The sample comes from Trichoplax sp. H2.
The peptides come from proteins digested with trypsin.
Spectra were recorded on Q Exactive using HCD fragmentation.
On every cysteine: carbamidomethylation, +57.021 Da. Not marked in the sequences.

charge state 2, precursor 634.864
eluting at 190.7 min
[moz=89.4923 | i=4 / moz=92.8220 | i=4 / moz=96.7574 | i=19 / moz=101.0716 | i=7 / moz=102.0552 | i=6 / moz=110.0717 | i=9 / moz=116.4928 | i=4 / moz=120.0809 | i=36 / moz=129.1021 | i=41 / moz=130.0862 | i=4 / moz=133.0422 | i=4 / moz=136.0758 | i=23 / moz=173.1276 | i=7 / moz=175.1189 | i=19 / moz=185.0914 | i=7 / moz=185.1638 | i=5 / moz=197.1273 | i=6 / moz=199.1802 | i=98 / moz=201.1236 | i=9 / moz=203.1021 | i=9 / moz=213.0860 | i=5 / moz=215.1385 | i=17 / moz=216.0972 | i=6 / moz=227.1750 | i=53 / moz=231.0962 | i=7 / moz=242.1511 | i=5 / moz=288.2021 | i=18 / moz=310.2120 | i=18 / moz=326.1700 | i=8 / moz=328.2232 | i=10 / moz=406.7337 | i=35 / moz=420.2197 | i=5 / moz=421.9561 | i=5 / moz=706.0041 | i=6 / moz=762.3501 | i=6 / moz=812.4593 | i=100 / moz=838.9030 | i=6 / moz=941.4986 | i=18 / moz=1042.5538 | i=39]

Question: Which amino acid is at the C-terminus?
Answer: Arginine (R)

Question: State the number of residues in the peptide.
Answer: 11 residues.

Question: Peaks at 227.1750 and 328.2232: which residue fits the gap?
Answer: Subtraction gives 101.0482, which matches the residue mass of threonine (T) (101.0477).

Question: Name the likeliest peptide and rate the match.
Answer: ILTEPENALLR
Confidence: high, 99%
Other candidates: none

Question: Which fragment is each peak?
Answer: 102.0552 = imm. E, 175.1189 = y1, 197.1273 = internal-LT-18, 199.1802 = a2, 203.1021 = internal-TE-28, 213.0860 = internal-TE-18, 215.1385 = internal-LT, 227.1750 = b2, 231.0962 = internal-TE, 288.2021 = y2, 310.2120 = b3-18, 328.2232 = b3, 406.7337 = y7^2+, 812.4593 = y7, 941.4986 = y8, 1042.5538 = y9